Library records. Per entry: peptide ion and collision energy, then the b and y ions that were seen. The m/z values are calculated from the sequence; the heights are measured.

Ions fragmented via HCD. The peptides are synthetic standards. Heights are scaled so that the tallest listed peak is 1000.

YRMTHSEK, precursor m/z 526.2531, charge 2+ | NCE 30
147.113   923 (y1+)
276.155   146 (y2+)
320.172   143 (b2+)
345.163   416 (b5++)
363.187   571 (y3+)
388.679   471 (b6++)
453.200   1000 (b7++)
552.260   189 (b4+)
601.294   168 (y5+)
689.319   664 (b5+)
732.334   179 (y6+)
776.351   404 (b6+)
905.393   774 (b7+)

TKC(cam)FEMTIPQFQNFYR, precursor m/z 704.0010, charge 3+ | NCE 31
175.119   77 (y1+)
230.150   25 (b2+)
338.182   50 (y2+)
390.181   26 (b3+)
437.714   15 (y6++)
449.694   28 (b7++)
485.251   59 (y3+)
501.743   20 (y7++)
537.249   16 (b4+)
550.270   812 (y8++)
599.294   197 (y4+)
666.292   62 (b5+)
727.352   225 (y5+)
797.332   80 (b6+)
874.421   711 (y6+)
898.380   250 (b7+)
1002.479   218 (y7+)
1011.464   202 (b8+)
1099.532   1000 (y8+)
1236.575   16 (b10+)

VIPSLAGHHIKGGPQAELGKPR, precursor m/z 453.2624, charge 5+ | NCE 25
175.119   4 (y1+)
213.160   99 (b2+)
229.148   3 (y4++)
272.172   17 (y2+)
285.690   26 (y5++)
350.211   6 (y6++)
385.730   9 (y7++)
400.267   7 (y3+)
413.239   4 (y12+++)
450.933   7 (y13+++)
457.288   68 (y4+)
496.620   32 (y14+++)
498.284   3 (b15+++)
498.285   3 (y9++)
513.298   1000 (b10++)
542.306   13 (y15+++)
555.307   20 (y11++)
561.313   38 (y16+++)
570.372   42 (y5+)
584.992   87 (y17+++)
619.354   29 (y12++)
622.687   103 (y18+++)
651.697   157 (y19+++)
675.896   12 (y13++)
699.415   16 (y6+)
744.426   7 (y14++)
770.452   10 (y7+)

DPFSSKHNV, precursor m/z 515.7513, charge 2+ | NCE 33
118.086   24 (y1+)
213.087   581 (b2+)
232.129   224 (y2+)
292.661   6 (y5++)
336.177   45 (y6++)
360.155   203 (b3+)
369.188   701 (y3+)
400.190   216 (b7++)
409.711   161 (y7++)
447.187   83 (b4+)
457.212   139 (b8++)
458.238   1000 (y8++)
497.283   118 (y4+)
534.219   14 (b5+)
584.315   294 (y5+)
662.314   31 (b6+)
671.347   979 (y6+)
799.373   39 (b7+)
818.416   645 (y7+)
913.416   9 (b8+)
915.468   23 (y8+)

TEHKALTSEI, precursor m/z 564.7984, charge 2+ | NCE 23
132.102   118 (y1+)
231.098   130 (b2+)
348.177   88 (y3+)
368.156   126 (b3+)
434.730   39 (b8++)
449.224   121 (y4+)
449.753   785 (y8++)
496.251   46 (b4+)
499.251   1000 (b9++)
514.275   67 (y9++)
567.289   66 (b5+)
680.373   173 (b6+)
761.440   103 (y7+)
781.420   191 (b7+)
868.452   100 (b8+)
898.499   265 (y8+)
997.495   184 (b9+)

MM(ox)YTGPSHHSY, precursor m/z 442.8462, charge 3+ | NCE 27
182.081   249 (y1+)
269.113   224 (y2+)
272.119   48 (y4++)
279.083   236 (b2+)
364.162   312 (y6++)
392.672   351 (y7++)
406.172   215 (y3+)
442.146   94 (b3+)
443.196   1000 (y8++)
461.183   15 (b8++)
524.728   812 (y9++)
529.713   78 (b9++)
543.231   175 (y4+)
573.229   109 (b10++)
598.245   442 (y10++)
600.216   160 (b5+)
630.263   267 (y5+)
727.316   215 (y6+)
784.337   387 (y7+)
885.385   255 (y8+)
921.359   30 (b8+)
1048.448   16 (y9+)

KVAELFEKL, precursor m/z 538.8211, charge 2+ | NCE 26
132.102   218 (y1+)
228.171   146 (b2+)
260.197   295 (y2+)
299.208   37 (b3+)
389.239   79 (y3+)
428.250   84 (b4+)
473.274   89 (b8++)
536.308   117 (y4+)
541.334   147 (b5+)
649.392   132 (y5+)
688.403   225 (b6+)
778.435   125 (y6+)
817.445   781 (b7+)
849.472   1000 (y7+)
945.540   192 (b8+)
948.540   591 (y8+)

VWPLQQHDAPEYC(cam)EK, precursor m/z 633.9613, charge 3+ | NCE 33
147.113   168 (y1+)
276.155   87 (y2+)
286.155   374 (b2+)
413.176   81 (y6++)
436.186   212 (y3+)
574.737   62 (y9++)
599.249   210 (y4+)
638.767   17 (y10++)
702.796   86 (y11++)
728.292   49 (y5+)
759.338   208 (y12++)
807.865   1000 (y13++)
825.345   489 (y6+)
896.382   288 (y7+)
1011.409   197 (y8+)
1148.468   211 (y9+)
1276.526   59 (y10+)

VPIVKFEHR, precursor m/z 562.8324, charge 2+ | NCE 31
175.119   449 (y1+)
197.128   196 (b2+)
310.213   240 (b3+)
312.178   221 (y2+)
408.230   67 (y6++)
409.281   52 (b4+)
441.220   48 (y3+)
464.772   46 (y7++)
513.298   1000 (y8++)
588.289   269 (y4+)
716.384   377 (y5+)
815.452   542 (y6+)
928.536   181 (y7+)
1025.589   80 (y8+)

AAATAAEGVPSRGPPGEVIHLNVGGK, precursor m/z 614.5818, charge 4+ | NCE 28
143.081   837 (b2+)
147.113   33 (y1+)
204.134   25 (y2+)
214.119   380 (b3+)
261.156   51 (y3+)
315.166   348 (b4+)
360.224   22 (y4+)
362.709   156 (y7++)
386.203   171 (b5+)
419.251   103 (y8++)
457.241   56 (b6+)
468.785   63 (y9++)
474.267   68 (y5+)
533.306   14 (y10++)
539.634   11 (y16+++)
570.294   16 (b13++)
571.985   445 (y17+++)
586.283   37 (b7+)
587.351   98 (y6+)
605.008   86 (y18+++)
624.015   534 (y19+++)
643.305   12 (b8+)
658.870   18 (y13++)
661.353   88 (b21+++)
667.029   569 (y20+++)
687.380   18 (y14++)
690.708   1000 (y21+++)
714.387   731 (y22+++)
724.410   160 (y7+)
732.390   7 (b23+++)
748.069   427 (y23+++)
751.398   53 (b24+++)
771.749   260 (y24+++)
795.428   27 (y25+++)
837.494   59 (y8+)
857.473   945 (y17++)
907.008   40 (y18++)
935.518   295 (y19++)
1000.040   130 (y20++)
1035.558   107 (y21++)
1071.077   31 (y22++)
1122.627   9 (y11+)
1219.679   14 (y12+)

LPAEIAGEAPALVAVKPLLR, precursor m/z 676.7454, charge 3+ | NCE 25
175.119   46 (y1+)
211.144   186 (b2+)
282.181   144 (b3+)
288.203   7 (y2+)
313.721   21 (y5++)
363.255   23 (y6++)
398.774   88 (y7++)
411.224   517 (b4+)
448.308   90 (y8++)
498.340   209 (y4+)
504.850   39 (y9++)
524.308   349 (b5+)
588.895   243 (y11++)
595.345   260 (b6+)
624.414   192 (y12++)
626.435   132 (y5+)
652.366   111 (b7+)
688.935   133 (y13++)
717.446   926 (y14++)
725.503   119 (y6+)
752.964   1000 (y15++)
781.409   45 (b8+)
796.540   188 (y7+)
809.506   350 (y16++)
852.446   69 (b9+)
874.027   149 (y17++)
895.609   79 (y8+)
909.546   233 (y18++)
1008.693   16 (y9+)
1020.536   70 (b11+)
1133.620   54 (b12+)
1176.783   48 (y11+)
1232.688   10 (b13+)

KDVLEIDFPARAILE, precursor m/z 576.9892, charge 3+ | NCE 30
148.060   625 (y1+)
244.129   49 (b2+)
261.145   329 (y2+)
343.198   62 (b3+)
349.708   12 (b6++)
374.229   6 (y3+)
385.232   518 (y7++)
407.221   16 (b7++)
456.282   90 (b4+)
458.766   77 (y8++)
585.324   297 (b5+)
601.367   29 (y5+)
642.851   51 (b11++)
672.404   140 (y6+)
678.370   405 (b12++)
698.408   129 (b6+)
734.912   574 (b13++)
743.419   7 (y13++)
769.457   1000 (y7+)
791.454   295 (b14++)
813.435   694 (b7+)
916.525   81 (y8+)
960.504   133 (b8+)
1031.552   40 (y9+)

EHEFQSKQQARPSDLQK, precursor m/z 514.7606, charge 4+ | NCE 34
147.113   1000 (y1+)
267.109   579 (b2+)
388.255   175 (y3+)
396.151   176 (b3+)
521.786   219 (y9++)
556.929   281 (b14+++)
585.815   602 (y10++)
597.311   199 (y15+++)
637.310   262 (b16+++)
687.367   233 (y6+)
693.378   495 (y12++)
834.890   198 (b14++)
891.432   165 (b15++)